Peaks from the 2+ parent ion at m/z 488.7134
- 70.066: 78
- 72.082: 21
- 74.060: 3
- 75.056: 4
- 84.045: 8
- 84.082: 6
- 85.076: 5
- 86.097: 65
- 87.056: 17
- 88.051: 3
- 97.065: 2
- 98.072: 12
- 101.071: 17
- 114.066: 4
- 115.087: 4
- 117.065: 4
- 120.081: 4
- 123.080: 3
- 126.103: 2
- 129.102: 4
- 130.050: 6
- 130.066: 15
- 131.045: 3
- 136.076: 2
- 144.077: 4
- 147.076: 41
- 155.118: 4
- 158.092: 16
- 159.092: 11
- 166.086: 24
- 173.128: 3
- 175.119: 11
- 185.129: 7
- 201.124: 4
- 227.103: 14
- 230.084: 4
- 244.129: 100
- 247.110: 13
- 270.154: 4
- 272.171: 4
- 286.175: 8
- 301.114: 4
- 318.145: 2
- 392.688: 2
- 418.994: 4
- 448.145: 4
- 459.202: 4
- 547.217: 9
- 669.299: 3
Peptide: VM[Oxidation]AGGDWPQ, probability 99%
Mods: oxidation on M2
Mass error: +0.2 ppm
Species: Chlamydomonas reinhardtii
Precursor neutral mass: 975.412 Da
Residues whose order the peaks leave open: V1-M2, G4-D6
Peak identities: 147.076 (y1), 244.129 (y2), 247.110 (b2), 318.145 (b3), 547.217 (b6), 130.050 (y1-NH3), 227.103 (y2-NH3), 669.299 (b7-CH4SO), 301.114 (int AGGD), 70.066 (immonium P), 72.082 (immonium V), 84.045 (immonium Q-NH3), 101.071 (immonium Q), 159.092 (immonium W)

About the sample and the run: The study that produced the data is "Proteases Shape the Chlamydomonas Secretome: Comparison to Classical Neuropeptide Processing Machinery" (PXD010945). The analysed material came from Chlamydomonas reinhardtii. Recorded for this sample: material: soluble secretome of mating gametes; extract: SDS-PAGE gel slice, tryptic digest. Protease: trypsin. Measurements were performed with Orbitrap Fusion as the instrument.